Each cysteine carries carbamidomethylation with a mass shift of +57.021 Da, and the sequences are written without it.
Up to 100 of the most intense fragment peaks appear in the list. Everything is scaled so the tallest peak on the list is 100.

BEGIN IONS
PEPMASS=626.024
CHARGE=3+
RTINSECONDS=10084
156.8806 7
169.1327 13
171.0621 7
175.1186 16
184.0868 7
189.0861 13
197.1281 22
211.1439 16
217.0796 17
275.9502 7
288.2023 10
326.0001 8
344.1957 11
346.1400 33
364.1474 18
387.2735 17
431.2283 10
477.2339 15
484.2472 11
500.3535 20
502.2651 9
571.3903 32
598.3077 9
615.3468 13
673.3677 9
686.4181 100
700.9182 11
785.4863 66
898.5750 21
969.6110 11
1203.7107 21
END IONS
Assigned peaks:
175.1186  y_1
288.2023  y_2
387.2735  y_3
500.3535  y_4
571.3903  y_5
686.4181  y_6
785.4863  y_7
898.5750  y_8
969.6110  y_9
1203.7107  y_11
217.0796  b_2
364.1474  b_3
477.2339  b_4
346.1400  b_3-H2O
189.0861  a_2
169.1327  int PV-CO
197.1281  int PV
211.1439  int LP
344.1957  int PVF
431.2283  int PVFS
502.2651  int PVFSA
615.3468  int PVFSAL
Top hit: DTFLPVFSALVDALVLR
Match probability: 0.99
Other contenders: none
Modifications: none; Molecular formula: C89H142N20O24; Intensity explained: 87%; Bond coverage: 13 of 16; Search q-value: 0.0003; Stretches of unproven order: D1-T2, P5-V6, F7-S8

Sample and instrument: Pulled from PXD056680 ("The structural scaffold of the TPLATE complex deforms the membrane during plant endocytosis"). The biological source of the sample is Arabidopsis thaliana. Digestion protease: trypsin.